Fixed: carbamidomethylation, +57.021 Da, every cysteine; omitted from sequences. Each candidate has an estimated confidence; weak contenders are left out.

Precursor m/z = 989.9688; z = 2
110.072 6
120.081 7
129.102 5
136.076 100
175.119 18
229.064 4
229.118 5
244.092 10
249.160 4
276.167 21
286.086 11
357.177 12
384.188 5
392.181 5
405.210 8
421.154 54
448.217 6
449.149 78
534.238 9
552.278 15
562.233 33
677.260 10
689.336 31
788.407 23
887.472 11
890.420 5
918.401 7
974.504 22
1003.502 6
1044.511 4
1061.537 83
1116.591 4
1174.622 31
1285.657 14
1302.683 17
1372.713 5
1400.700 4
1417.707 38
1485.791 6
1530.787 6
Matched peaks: 175.119 = y_1, 276.167 = y_2, 405.210 = y_3, 552.278 = y_4, 689.336 = y_5, 788.407 = y_6, 887.472 = y_7, 974.504 = y_8, 1061.537 = y_9, 1174.622 = y_10, 1302.683 = y_11, 1417.707 = y_12, 1530.787 = y_13, 229.064 = b_2, 286.086 = b_3, 449.149 = b_4, 562.233 = b_5, 677.260 = b_6, 918.401 = b_8, 1044.511 = y_9-NH3, 1285.657 = y_11-NH3, 421.154 = a_4, 534.238 = a_5, 229.118 = internal ID, 244.092 = internal DQ, 357.177 = internal IDQ, 392.181 = internal YID, 110.072 = imm(H), 120.081 = imm(F), 136.076 = imm(Y)
Suggested sequence: MN(-nh3)GYIDQISSVVHFETR
Certainty: 75%
Runners-up: something else (prob. 25%)

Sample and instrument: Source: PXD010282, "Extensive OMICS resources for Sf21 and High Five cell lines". The study covers Spodoptera frugiperda and Trichoplusia ni. Experimental condition: strain: Sf21; material: cells; extract: tryptic peptides, high pH reversed-phase prefractionated; method: MaxQuant Andromeda peak list, HCD FTMS. Proteolysis was carried out with trypsin. Where isotope peaks gave a fragment's charge, it was converted to its singly charged m/z.